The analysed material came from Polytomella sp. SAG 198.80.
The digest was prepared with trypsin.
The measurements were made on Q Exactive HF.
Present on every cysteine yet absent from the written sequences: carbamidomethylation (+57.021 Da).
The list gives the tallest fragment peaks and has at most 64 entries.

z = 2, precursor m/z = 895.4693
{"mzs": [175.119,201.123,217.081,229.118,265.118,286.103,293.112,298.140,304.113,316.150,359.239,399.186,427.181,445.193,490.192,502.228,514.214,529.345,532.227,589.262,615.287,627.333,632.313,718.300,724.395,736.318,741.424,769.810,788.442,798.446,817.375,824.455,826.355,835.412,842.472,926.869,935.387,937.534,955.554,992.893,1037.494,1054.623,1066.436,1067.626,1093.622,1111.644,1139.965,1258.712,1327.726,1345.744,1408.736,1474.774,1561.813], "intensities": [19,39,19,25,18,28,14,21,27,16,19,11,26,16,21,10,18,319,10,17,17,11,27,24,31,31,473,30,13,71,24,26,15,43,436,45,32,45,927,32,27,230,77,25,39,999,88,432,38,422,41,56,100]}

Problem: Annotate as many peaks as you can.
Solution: 175.119 = y1 | 359.239 = y3 | 529.345 = y5 | 741.424 = y7 | 842.472 = y8 | 955.554 = y9 | 1054.623 = y10 | 1111.644 = y11 | 1258.712 = y12 | 1345.744 = y13 | 1474.774 = y14 | 1561.813 = y15 | 229.118 = b2 | 316.150 = b3 | 445.193 = b4 | 532.227 = b5 | 736.318 = b7 | 724.395 = y7-NH3 | 824.455 = y8-H2O | 1327.726 = y13-H2O | 298.140 = b3-H2O | 427.181 = b4-H2O | 514.214 = b5-H2O | 718.300 = b7-H2O | 817.375 = b8-H2O | 201.123 = a2 | 217.081 = int SE | 286.103 = int SES-H2O | 304.113 = int SES

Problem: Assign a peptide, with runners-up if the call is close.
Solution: DISESFGVLTPDGIALR
Probability correct: 99%

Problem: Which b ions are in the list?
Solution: b2, b3, b4, b5 and b7.

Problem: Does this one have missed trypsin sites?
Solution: Missed sites: 0.